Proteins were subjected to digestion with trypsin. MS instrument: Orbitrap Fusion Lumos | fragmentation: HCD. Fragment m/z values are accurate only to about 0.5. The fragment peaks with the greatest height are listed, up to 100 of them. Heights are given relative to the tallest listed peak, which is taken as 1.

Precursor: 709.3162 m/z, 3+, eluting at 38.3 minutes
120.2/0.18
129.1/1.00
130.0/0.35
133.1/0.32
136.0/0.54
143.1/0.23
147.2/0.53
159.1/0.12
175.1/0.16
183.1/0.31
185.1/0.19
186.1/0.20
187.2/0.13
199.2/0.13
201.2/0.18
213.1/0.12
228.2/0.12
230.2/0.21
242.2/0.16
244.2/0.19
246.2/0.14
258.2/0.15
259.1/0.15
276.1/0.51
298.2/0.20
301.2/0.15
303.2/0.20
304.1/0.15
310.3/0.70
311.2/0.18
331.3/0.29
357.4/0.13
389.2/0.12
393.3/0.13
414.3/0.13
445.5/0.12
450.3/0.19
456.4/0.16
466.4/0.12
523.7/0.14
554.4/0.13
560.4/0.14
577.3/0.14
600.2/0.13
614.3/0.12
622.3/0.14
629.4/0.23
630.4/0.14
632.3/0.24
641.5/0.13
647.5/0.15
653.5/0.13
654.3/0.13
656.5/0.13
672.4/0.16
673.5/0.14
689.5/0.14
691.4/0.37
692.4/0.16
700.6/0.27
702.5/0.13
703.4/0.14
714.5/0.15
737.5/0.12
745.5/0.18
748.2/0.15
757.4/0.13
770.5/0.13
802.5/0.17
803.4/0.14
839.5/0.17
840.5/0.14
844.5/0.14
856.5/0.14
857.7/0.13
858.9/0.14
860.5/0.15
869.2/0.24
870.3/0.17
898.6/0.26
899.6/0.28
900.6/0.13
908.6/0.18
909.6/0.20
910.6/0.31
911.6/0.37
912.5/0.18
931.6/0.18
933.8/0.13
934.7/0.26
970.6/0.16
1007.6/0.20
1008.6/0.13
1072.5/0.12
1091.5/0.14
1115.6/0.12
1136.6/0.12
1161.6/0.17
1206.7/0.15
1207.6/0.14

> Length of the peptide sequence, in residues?
18 residues long.

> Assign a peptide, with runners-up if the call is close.
DC[Carbamidomethyl]IKDIGYDDSSKGFDYK, very high, 99%

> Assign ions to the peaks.
y1+ (147.2); y2+ (310.3); y5+ (629.4); y6+ (757.4); y7+ (844.5); y8+ (931.6); y9++ (523.7); y10+ (1161.6); y12++ (691.4); b2+ (276.1); b3+ (389.2); b5+ (632.3); b6+ (745.5); b7+ (802.5); y1-H2O+ (129.1); y4-H2O+ (554.4); imm F (120.2); imm Y (136.0)

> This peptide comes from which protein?
S-adenosylmethionine synthase (A0A913XDA1), residues 101 to 118 (not unique: other genes encoding it, 1).

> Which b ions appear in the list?
b2, b3, b5, b6 and b7.

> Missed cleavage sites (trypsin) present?
Number missed: 2, directly after K4 and K13.